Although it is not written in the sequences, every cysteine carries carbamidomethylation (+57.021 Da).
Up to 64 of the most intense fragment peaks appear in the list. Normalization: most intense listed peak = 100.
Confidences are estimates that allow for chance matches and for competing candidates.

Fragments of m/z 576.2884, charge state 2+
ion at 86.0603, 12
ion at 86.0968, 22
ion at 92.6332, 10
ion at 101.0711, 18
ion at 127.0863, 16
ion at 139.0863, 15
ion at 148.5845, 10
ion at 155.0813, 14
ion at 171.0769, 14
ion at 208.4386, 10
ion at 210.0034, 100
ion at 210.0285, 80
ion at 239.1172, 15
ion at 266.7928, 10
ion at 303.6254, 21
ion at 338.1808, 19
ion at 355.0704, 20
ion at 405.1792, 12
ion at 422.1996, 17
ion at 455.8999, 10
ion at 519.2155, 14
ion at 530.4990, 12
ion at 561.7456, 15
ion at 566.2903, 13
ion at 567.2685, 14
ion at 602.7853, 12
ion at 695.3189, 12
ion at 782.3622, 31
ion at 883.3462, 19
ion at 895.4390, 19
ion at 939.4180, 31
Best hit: QQLSEVEYR (very strong, 99%)
Chemical formula: C49H78N14O18 | Monoisotopic mass: 1150.5619 Da | Precursor error: +0.3 ppm | Bond coverage: 4 of 8 | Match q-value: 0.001 | From protein: Cysteine proteinase 7 (cprG, Q94504) | Order taken from the database: S4-E5, V6-E7, Y8-R9
What each peak is: 86.0968 = immonium L/I | 101.0711 = a1 | 239.1172 = b2-H2O | 338.1808 = y2 | 566.2903 = y4 | 782.3622 = y6 | 895.4390 = y7

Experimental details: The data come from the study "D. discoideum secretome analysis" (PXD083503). The sample material stems from Dictyostelium discoideum. Sample conditions: material: culture supernatant (secretome); treatment: starvation; time: 6 h; medium: phosphate buffer-sorbitol with 100 µM CaCl2. The proteins had been digested by trypsin. The mass spectrometer used for acquisition was Q Exactive.